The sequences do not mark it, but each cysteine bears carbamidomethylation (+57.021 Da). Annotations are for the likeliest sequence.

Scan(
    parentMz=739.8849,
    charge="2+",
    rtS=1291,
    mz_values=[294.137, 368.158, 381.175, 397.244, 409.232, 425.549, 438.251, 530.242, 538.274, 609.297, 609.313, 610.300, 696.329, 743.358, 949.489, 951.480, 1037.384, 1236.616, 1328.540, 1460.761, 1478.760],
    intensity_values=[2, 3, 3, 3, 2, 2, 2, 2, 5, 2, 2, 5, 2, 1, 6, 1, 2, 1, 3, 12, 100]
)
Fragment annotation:
409.23 y3 +HPR
538.27 y4 +E
609.31 y5 +A
949.49 y8 +PDK
1478.76 prec
Proposed sequence: EISLSPDKAEHPR (confidence 90%)
Modifications: none
Elemental formula: C63H103N19O22
Monoisotopic mass: 1477.7525 Da
Precursor error: +1.9 ppm
Share of listed intensity explained: 72%
Cleavages seen: 4 of 12
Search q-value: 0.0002
Order not fixed by the main ion series: E1-S5, P6-K8, H11-R13

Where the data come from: Organism of origin: Flavobacterium johnsoniae. The enzyme used for digestion was trypsin. Instrument of acquisition: timsTOF Pro.